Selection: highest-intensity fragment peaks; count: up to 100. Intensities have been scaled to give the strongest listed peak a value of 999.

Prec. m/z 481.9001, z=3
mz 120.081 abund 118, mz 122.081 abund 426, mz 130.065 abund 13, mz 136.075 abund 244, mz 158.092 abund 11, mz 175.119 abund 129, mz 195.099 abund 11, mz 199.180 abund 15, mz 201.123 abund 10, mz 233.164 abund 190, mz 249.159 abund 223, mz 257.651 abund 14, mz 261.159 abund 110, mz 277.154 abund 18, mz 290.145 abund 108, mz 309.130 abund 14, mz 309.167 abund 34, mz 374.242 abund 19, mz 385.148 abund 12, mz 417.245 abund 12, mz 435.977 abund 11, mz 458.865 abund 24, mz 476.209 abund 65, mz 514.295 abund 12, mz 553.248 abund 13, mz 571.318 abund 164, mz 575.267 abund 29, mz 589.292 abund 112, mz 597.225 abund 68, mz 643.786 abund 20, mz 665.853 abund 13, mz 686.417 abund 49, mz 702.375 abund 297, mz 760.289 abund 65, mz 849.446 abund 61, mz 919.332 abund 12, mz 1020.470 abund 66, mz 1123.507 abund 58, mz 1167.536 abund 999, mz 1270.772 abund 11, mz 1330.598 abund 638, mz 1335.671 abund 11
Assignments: immonium F = 120.08 | immonium Y = 136.08 | y1-NH3 = 158.09 | y1 = 175.12 | a2 = 249.16 | y4²⁺ = 257.65 | b2 = 277.15 | y3 = 417.25 | y4 = 514.30 | y5 = 571.32 | y10-H2O²⁺ = 575.27 | y9 = 1020.47 | b10-NH3 = 1123.51 | y10 = 1167.54 | y11 = 1330.60
Proposed peptide: LYFNTPDGPLER with a sodium ion in place of a proton (+21.982 Da) (unlocalised)
Assignment confidence: 90%
Observed mass: 1442.678 Da

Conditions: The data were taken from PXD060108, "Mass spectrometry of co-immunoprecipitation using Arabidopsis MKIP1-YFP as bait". Sample species: Arabidopsis thaliana. Soluble leaf proteins immunoprecipitated with anti-YFP µMACS beads; TCA precipitation, microwave trypsin digestion, optional Phoenix cleanup; nanoAcquity C18 90-min gradient, Q Exactive DDA top12 HCD; MaxQuant. The sample: strain: Col-0; extract: anti-YFP co-immunoprecipitate. Proteolytic enzyme: trypsin. Acquisition was done on Q Exactive. The peak lists were processed by MaxQuant, which moves fragments of known charge to their 1+ m/z.